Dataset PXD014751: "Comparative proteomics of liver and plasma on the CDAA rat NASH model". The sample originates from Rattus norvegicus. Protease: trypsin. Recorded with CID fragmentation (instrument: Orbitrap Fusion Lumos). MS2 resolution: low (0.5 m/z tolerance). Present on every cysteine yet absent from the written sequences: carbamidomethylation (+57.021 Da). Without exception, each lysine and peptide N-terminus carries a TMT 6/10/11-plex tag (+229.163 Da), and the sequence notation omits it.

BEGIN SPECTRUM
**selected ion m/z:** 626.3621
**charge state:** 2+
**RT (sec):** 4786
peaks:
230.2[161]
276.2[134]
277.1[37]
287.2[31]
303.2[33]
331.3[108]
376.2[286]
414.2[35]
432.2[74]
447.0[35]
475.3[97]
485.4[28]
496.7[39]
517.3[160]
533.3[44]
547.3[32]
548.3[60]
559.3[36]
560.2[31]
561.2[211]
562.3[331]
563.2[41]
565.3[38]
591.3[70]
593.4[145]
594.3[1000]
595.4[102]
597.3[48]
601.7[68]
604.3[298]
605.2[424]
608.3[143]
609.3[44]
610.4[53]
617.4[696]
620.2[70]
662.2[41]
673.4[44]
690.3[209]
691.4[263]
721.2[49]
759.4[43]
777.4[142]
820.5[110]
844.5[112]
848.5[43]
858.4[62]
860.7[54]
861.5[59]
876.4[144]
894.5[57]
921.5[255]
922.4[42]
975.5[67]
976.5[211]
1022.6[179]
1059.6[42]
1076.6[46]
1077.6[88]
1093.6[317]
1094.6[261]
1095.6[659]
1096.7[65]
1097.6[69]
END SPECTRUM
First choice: TTEESVK (confidence 99%)
Modified residues: only the fixed ones
Theoretical neutral mass: 1250.7124 Da
Matched intensity: 36%
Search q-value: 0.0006
Organism: Rattus norvegicus
Precursor neutral mass: 1250.710 Da
Order taken from the database: none
Annotated peaks: [(303.2, "a1"), (331.3, "b1"), (376.2, "y1"), (414.2, "b2-H2O"), (432.2, "b2"), (475.3, "y2"), (533.3, "a3"), (561.2, "b3"), (562.3, "y3"), (563.2, "y3 13C"), (617.4, "prec-H2O++"), (690.3, "b4"), (691.4, "y4"), (759.4, "b5-H2O"), (777.4, "b5"), (820.5, "y5"), (848.5, "a6"), (858.4, "b6-H2O"), (876.4, "b6"), (921.5, "y6"), (922.4, "y6 13C")]